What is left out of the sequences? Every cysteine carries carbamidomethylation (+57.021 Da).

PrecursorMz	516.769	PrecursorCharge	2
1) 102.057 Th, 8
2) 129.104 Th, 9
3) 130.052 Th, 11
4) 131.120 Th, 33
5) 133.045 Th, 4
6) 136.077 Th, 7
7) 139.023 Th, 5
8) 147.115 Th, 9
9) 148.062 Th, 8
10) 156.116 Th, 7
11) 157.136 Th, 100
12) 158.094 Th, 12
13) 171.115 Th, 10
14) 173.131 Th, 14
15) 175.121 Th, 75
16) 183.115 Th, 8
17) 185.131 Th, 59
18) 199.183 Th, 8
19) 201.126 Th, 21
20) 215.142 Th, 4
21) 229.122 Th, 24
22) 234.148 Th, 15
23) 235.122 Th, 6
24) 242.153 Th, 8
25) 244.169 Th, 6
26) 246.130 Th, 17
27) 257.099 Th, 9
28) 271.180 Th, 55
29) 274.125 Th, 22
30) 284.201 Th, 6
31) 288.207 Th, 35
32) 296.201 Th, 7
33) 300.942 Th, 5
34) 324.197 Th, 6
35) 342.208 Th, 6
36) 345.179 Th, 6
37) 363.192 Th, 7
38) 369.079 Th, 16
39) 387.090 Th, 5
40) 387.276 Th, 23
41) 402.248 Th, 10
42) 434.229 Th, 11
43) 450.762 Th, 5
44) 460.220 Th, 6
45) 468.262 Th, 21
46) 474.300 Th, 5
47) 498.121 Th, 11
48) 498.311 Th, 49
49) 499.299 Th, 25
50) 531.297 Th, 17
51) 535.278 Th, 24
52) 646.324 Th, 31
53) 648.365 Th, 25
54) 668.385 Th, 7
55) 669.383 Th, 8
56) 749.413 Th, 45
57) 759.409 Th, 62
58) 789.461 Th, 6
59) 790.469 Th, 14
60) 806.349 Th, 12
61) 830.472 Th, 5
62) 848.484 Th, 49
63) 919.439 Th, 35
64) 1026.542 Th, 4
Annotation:
mz,ion
102.06,immonium E
133.05,immonium C(cam)
158.09,y1-NH3
175.12,y1
246.13,a2
271.18,y2-NH3
274.13,b2
288.21,y2
402.25,y3
460.22,y7++
531.30,y4
646.32,y5
759.41,y6
919.44,y7
Rank 1: ICLDENIR - 0.99
Modified residues: only the fixed ones
Bonds covered: 7 of 7
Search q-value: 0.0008
Organism: Carnobacterium divergens
Precursor neutral mass: 1031.523 Da
Order not fixed by the main ion series: none
Probable second peptide in the scan: AIVTLTAESK, charge 2, m/z 516.80; its peaks: y1 147.12, b2 185.13, y2 234.15, b3 284.20, y3 363.19, y4 434.23, y5 535.28, y6 648.37, y7 749.41, y8 848.48

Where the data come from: Recorded for this sample: material: bacterial cells; medium: meat simulation medium; time: exponential growth phase. Cleavage enzyme: trypsin. Fragment spectra were generated by HCD and measured on Q Exactive HF-X.